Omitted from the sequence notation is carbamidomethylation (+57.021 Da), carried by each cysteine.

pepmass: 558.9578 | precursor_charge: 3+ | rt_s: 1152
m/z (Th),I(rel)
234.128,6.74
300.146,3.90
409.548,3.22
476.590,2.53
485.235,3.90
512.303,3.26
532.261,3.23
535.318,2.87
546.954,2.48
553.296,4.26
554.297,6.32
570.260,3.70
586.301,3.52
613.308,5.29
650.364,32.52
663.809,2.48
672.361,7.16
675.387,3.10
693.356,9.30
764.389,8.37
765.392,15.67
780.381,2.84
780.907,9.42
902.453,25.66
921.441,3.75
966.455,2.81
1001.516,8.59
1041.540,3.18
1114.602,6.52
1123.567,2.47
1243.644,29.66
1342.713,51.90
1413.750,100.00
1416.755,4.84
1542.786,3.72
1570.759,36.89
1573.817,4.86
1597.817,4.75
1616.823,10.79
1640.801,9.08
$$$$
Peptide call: NFAVELVHDPHTAPK
Match confidence: very strong
Modifications: none
Calculated monoisotopic mass: 1673.8526 Da
Mass error: -0.6 ppm
Matched intensity: 61%
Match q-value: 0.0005
Neutral mass: 1673.852 Da
Residues whose order the peaks leave open: P10-K15
Fragment annotation: 650.364 (y6), 765.392 (y7), 780.907 (y14^2), 902.453 (y8), 1001.516 (y9), 1114.602 (y10), 1243.644 (y11), 1342.713 (y12), 1413.750 (y13)

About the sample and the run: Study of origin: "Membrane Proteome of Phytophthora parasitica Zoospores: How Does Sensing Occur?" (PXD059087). Source organism: Phytophthora nicotianae. Digestion of the proteins employed trypsin. Instrument for these spectra: timsTOF Pro.